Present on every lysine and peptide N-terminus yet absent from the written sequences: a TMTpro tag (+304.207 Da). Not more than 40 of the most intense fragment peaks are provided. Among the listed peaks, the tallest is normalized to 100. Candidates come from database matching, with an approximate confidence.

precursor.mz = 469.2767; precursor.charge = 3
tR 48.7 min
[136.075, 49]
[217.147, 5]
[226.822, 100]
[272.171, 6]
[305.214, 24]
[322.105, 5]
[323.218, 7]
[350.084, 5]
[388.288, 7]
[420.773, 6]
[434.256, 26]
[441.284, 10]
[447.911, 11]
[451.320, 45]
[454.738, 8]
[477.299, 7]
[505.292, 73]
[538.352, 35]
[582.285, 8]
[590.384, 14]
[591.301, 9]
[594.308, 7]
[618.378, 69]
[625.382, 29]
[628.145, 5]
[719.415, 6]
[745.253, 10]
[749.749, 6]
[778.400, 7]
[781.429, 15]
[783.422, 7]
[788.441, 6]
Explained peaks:
y1 +K: 451.320
y2 +S: 538.352
y3 +S: 625.382
y4 +Y: 788.441
b1 +E: 434.256
b2 +A: 505.292
b3 +I: 618.378
b4 +Y: 781.429
a2: 477.299
a3: 590.384
Imm-Y: 136.075
whole tag: 305.214
Sequence: EAIYSSK
Probability: 99%
Mods: only the fixed ones
Molecular formula: C51[13C]14H106N10[15N]4O19
Theoretical neutral mass: 1404.8110 Da
Precursor error: -1.9 ppm
Observed mass: 1404.808 Da
Stretches of unproven order: none

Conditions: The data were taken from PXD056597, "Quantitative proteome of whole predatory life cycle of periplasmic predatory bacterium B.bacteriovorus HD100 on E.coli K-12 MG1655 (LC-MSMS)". Species: Bdellovibrio bacteriovorus HD100. The sample: strain: HD100 and K-12 MG1655; material: cell pellet; genotype: wild type; medium: Ca/HEPES buffer. Digestion was done with trypsin. Instrument: Orbitrap Fusion Lumos.